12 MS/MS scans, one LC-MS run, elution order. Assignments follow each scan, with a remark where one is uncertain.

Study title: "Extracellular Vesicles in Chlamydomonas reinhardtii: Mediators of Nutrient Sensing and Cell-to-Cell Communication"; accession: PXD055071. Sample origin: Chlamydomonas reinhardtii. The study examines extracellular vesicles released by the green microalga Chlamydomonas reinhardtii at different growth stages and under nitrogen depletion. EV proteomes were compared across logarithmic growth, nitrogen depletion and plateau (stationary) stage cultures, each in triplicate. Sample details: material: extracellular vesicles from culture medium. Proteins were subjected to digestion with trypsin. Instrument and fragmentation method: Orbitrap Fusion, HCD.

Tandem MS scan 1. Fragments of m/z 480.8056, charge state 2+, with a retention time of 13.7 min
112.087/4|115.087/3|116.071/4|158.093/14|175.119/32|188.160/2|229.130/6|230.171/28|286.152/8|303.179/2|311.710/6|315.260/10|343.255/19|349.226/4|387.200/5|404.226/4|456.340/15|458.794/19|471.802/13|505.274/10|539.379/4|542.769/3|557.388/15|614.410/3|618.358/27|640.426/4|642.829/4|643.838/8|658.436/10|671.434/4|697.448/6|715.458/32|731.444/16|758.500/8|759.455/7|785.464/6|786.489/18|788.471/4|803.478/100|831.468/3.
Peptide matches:
- [TMT6plex]-LLTTGAR, 0.99
Modified residues: a TMT 6/10/11-plex tag on the N-terminus
Precursor mass error: -0.0 ppm
Neutral mass: 959.597 Da
Specificity: one end was not made by the enzyme
Ion assignments: {"175.119": "y1", "303.179": "y3", "404.226": "y4", "505.274": "y5", "618.358": "y6", "343.255": "b1", "456.340": "b2", "557.388": "b3", "658.436": "b4", "715.458": "b5", "786.489": "b6", "158.093": "y1-NH3", "229.130": "y2-NH3", "286.152": "y3-NH3", "387.200": "y4-NH3", "539.379": "b3-H2O", "640.426": "b4-H2O", "697.448": "b5-H2O", "315.260": "a1", "758.500": "a6", "471.802": "precursor-H2O^2", "112.087": "imm. R-NH3", "230.171": "intact tag"}

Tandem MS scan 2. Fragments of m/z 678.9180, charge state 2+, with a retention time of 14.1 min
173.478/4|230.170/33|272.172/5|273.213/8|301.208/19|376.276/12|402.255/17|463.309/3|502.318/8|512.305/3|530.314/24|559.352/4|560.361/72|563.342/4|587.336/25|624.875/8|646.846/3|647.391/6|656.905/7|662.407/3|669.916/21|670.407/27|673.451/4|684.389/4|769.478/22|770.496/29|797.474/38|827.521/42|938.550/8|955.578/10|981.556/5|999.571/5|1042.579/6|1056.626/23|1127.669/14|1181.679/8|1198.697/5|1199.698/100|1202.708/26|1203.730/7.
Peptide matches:
- [TMT6plex]-ATQGPLPSK[TMT6plex], 0.99
Modified residues: a TMT 6/10/11-plex tag on the N-terminus and a TMT 6/10/11-plex tag on K9
Precursor mass error: +2.7 ppm
Neutral mass: 1355.821 Da
Specificity: one end was not made by the enzyme
Ion assignments: {"376.276": "y1", "463.309": "y2", "560.361": "y3", "673.451": "y4", "770.496": "y5", "827.521": "y6", "955.578": "y7", "1056.626": "y8", "301.208": "b1", "402.255": "b2", "530.314": "b3", "587.336": "b4", "684.389": "b5", "797.474": "b6", "981.556": "b8", "938.550": "y7-NH3", "512.305": "b3-H2O", "273.213": "a1", "502.318": "a3", "769.478": "a6", "669.916": "precursor-H2O^2", "670.407": "precursor-NH3^2", "230.170": "intact tag"}

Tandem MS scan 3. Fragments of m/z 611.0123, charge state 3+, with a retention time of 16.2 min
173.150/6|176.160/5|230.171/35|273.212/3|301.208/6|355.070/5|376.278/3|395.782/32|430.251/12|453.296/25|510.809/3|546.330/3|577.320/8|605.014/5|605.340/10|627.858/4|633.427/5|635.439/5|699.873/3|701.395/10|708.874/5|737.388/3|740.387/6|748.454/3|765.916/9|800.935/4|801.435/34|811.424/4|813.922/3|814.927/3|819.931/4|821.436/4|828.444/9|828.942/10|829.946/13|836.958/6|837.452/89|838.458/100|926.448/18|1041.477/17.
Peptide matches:
- [TMT6plex]-AEFYADD[Carbamidomethyl]K[TMT6plex]K[TMT6plex], 0.90
Modified residues: a TMT 6/10/11-plex tag on the N-terminus, carbamidomethylation on D7, a TMT 6/10/11-plex tag on K8 and a TMT 6/10/11-plex tag on K9
Precursor mass error: +1.0 ppm
Neutral mass: 1830.015 Da
Ion assignments: {"376.278": "y1", "453.296": "y3^2", "510.809": "y4^2", "546.330": "y5^2", "627.858": "y6^2", "701.395": "y7^2", "765.916": "y8^2", "301.208": "b1", "430.251": "b2", "577.320": "b3", "740.387": "b4", "811.424": "b5", "926.448": "b6", "273.212": "a1", "605.014": "precursor-H2O^3", "605.340": "precursor-NH3^3", "230.171": "intact tag"}

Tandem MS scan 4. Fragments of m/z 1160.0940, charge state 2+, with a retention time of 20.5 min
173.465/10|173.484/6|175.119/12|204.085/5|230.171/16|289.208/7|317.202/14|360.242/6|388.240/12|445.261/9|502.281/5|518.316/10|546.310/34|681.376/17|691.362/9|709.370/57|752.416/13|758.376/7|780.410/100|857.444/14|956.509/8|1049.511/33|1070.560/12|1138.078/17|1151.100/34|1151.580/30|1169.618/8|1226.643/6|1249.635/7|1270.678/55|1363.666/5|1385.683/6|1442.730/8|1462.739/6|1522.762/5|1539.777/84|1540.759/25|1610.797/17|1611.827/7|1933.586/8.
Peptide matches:
- [TMT6plex]-SAGTYAPGDTVNVVN[Ammonia-loss]GQSTLR, 0.55
- [TMT6plex]-SAGTYAPGDTVNVVNGQ[Ammonia-loss]STLR, 0.15
Neutral mass: 2318.173 Da
Ion assignments, assuming the first: {"175.119": "y1", "758.376": "y7", "857.444": "y8", "956.509": "y9", "1070.560": "y10", "1169.618": "y11", "1270.678": "y12", "1385.683": "y13", "1442.730": "y14", "1539.777": "y15", "1610.797": "y16", "317.202": "b1", "388.240": "b2", "445.261": "b3", "546.310": "b4", "709.370": "b5", "780.410": "b6", "1049.511": "b9", "1249.635": "b11", "1363.666": "b12", "1462.739": "b13", "1522.762": "y15-NH3", "691.362": "b5-H2O", "289.208": "a1", "360.242": "a2", "518.316": "a4", "681.376": "a5", "752.416": "a6", "1151.100": "precursor-H2O^2", "1151.580": "precursor-NH3^2", "230.171": "intact tag"}

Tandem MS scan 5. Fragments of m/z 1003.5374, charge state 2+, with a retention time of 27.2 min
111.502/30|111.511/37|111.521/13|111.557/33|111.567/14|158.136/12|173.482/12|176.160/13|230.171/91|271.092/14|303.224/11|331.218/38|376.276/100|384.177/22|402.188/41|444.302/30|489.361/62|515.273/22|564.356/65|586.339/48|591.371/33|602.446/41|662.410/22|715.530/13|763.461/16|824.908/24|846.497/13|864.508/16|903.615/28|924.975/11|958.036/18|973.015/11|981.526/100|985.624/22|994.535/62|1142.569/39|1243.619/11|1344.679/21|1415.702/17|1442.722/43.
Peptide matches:
- [TMT6plex]-TLFATTPC[Carbamidomethyl]ALDSTK[TMT6plex], carrying a sodium ion in place of a proton (+21.982 Da) at an undetermined site, 0.90
Neutral mass: 2005.060 Da
Ion assignments: {"376.276": "y1", "564.356": "y3", "1142.569": "y8", "1243.619": "y9", "1415.702": "y11", "331.218": "b1", "444.302": "b2", "591.371": "b3", "662.410": "b4", "763.461": "b5", "864.508": "b6", "1442.722": "b11", "846.497": "b6-H2O", "303.224": "a1", "994.535": "precursor-H2O^2", "230.171": "intact tag"}

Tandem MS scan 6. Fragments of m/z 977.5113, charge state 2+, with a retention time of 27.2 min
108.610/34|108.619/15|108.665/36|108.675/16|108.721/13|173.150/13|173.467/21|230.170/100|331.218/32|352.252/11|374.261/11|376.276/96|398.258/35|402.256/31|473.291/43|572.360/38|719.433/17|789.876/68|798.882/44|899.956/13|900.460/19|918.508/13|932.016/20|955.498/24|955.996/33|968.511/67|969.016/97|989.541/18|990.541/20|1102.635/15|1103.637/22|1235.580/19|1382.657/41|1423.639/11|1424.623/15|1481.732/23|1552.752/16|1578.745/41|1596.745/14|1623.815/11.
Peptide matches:
- [TMT6plex]-TAAVFSAC[Carbamidomethyl]YLGADK[TMT6plex] with a sodium ion in place of a proton (+21.982 Da) (unlocalised), 0.40
Neutral mass: 1953.008 Da
Ion assignments: {"376.276": "y1", "1235.580": "y9", "1382.657": "y10", "1481.732": "y11", "1552.752": "y12", "1623.815": "y13", "331.218": "b1", "402.256": "b2", "473.291": "b3", "572.360": "b4", "719.433": "b5", "1578.745": "b13", "900.460": "y6-NH3", "374.261": "a2", "968.511": "precursor-H2O^2", "230.170": "intact tag", "969.016": "precursor-H2O^2 13C"}

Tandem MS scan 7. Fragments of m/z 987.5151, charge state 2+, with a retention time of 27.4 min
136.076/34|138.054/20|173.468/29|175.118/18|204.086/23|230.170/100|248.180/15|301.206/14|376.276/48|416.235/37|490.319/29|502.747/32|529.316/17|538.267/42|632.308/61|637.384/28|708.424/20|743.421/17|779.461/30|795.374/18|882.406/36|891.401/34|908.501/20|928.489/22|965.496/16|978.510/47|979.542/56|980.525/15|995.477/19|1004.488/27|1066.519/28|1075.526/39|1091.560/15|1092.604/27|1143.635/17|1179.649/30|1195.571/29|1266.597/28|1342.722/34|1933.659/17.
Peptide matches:
- [TMT6plex]-ADTDYSIAEAAFNK[TMT6plex], 0.99
Modified residues: a TMT 6/10/11-plex tag on the N-terminus and a TMT 6/10/11-plex tag on K14
Precursor mass error: +0.4 ppm
Neutral mass: 1973.016 Da
Specificity: one end was not made by the enzyme
Ion assignments: {"376.276": "y1", "490.319": "y2", "637.384": "y3", "708.424": "y4", "779.461": "y5", "908.501": "y6", "979.542": "y7", "1179.649": "y9", "1342.722": "y10", "301.206": "b1", "416.235": "b2", "632.308": "b4", "795.374": "b5", "882.406": "b6", "995.477": "b7", "1066.519": "b8", "1195.571": "b9", "1266.597": "b10", "978.510": "precursor-H2O^2", "136.076": "imm. Y", "230.170": "intact tag"}

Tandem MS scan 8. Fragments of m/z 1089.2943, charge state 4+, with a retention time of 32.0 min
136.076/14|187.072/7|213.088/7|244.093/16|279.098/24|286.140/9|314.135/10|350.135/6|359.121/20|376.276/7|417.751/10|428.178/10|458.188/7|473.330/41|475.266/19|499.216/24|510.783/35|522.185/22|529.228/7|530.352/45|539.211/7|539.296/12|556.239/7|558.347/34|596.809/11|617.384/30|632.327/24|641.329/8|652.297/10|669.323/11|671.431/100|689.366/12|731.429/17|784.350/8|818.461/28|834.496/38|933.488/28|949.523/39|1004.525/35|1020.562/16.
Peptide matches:
- [TMT6plex]-LSGAIYDAGDAVDIPDTNAGLN[Deamidated]GATATSNPLYADSNSGPK[TMT6plex] isolated at M+1, 0.60
- [TMT6plex]-LSGAIYDAGDAVDIPDTN[Deamidated]AGLNGATATSNPLYADSNSGPK[TMT6plex] isolated at M+1, 0.10
- [TMT6plex]-LSGAIYDAGDAVDIPDTNAGLNGATATSN[Deamidated]PLYADSNSGPK[TMT6plex] isolated at M+1, 0.10
- [TMT6plex]-LSGAIYDAGDAVDIPDTNAGLNGATATSNPLYADSNSGPK[TMT6plex] isolated at M+2, 0.05
Neutral mass: 4353.148 Da (M+1 peak)
Ion assignments, assuming the first: {"376.276": "y1", "473.330": "y2", "530.352": "y3", "617.384": "y4", "731.429": "y5", "818.461": "y6", "933.488": "y7", "1004.525": "y8", "689.366": "y11^2", "558.347": "b4", "671.431": "b5", "834.496": "b6", "949.523": "b7", "1020.562": "b8", "632.327": "y10-NH3^2", "187.072": "internal DA", "213.088": "internal PD", "244.093": "internal DAG", "279.098": "internal YD", "286.140": "internal DAV", "314.135": "internal PDT", "350.135": "internal YDA", "359.121": "internal DAGD", "428.178": "internal PDTN", "499.216": "internal PDTNA", "556.239": "internal PDTNAG", "136.076": "imm. Y"}

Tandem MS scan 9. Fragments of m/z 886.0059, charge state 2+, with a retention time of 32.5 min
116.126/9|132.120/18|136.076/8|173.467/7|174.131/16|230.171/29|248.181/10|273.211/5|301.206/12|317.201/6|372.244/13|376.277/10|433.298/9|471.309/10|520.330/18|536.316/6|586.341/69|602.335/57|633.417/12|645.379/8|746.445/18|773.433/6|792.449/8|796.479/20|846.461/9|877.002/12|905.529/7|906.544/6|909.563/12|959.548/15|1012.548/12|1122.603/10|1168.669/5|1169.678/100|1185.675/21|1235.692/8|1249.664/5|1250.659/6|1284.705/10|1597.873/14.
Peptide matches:
- [TMT6plex]-AAVDP[Oxidation]YLYLSGK[TMT6plex], 0.65
Neutral mass: 1769.997 Da
Ion assignments: {"376.277": "y1", "433.298": "y2", "520.330": "y3", "633.417": "y4", "796.479": "y5", "909.563": "y6", "1185.675": "y8", "301.206": "b1", "372.244": "b2", "471.309": "b3", "586.341": "b4", "273.211": "a1", "877.002": "precursor-H2O^2", "136.076": "imm. Y", "230.171": "intact tag"}

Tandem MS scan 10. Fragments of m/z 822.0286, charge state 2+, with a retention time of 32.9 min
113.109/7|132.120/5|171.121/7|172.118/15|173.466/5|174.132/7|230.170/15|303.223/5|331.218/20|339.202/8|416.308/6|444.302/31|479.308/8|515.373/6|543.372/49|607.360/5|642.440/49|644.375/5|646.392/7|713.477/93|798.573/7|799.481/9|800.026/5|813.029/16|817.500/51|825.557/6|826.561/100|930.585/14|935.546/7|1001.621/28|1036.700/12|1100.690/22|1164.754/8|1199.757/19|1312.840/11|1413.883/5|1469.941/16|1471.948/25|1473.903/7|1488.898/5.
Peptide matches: unidentified
Neutral mass: 1642.043 Da

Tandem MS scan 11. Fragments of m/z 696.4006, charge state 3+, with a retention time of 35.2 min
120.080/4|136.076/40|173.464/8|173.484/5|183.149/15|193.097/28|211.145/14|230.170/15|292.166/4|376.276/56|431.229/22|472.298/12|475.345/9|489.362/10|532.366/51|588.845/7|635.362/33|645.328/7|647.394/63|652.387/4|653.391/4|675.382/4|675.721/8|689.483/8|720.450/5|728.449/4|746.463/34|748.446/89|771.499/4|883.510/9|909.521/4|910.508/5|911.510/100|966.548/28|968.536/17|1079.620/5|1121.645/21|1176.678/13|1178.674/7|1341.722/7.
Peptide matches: none found
Neutral mass: 2086.180 Da

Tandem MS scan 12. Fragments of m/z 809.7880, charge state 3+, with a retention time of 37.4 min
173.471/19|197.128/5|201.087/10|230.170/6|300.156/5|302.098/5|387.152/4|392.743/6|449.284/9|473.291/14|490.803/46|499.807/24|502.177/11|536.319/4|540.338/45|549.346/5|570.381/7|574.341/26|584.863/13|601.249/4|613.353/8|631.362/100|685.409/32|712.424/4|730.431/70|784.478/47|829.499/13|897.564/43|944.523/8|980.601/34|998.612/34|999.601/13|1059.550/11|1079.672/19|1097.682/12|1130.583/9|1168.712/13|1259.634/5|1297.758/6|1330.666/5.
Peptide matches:
- [TMT6plex]-NLLDVITVAEADDVVGTD[Dehydrated]K[TMT6plex], 0.90
Modified residues: a TMT 6/10/11-plex tag on the N-terminus, dehydration on D18 and a TMT 6/10/11-plex tag on K19
Precursor mass error: +4.6 ppm
Neutral mass: 2426.342 Da
Ion assignments: {"473.291": "y2", "574.341": "y3", "631.362": "y4", "730.431": "y5", "829.499": "y6", "944.523": "y7", "1059.550": "y8", "1130.583": "y9", "1259.634": "y10", "1330.666": "y11", "570.381": "b3", "685.409": "b4", "784.478": "b5", "897.564": "b6", "998.612": "b7", "1097.682": "b8", "1168.712": "b9", "1297.758": "b10", "613.353": "y4-H2O", "712.424": "y5-H2O", "980.601": "b7-H2O", "1079.672": "b8-H2O", "201.087": "internal AE", "300.156": "internal VAE", "302.098": "internal ADD", "387.152": "internal AEAD", "230.170": "intact tag"}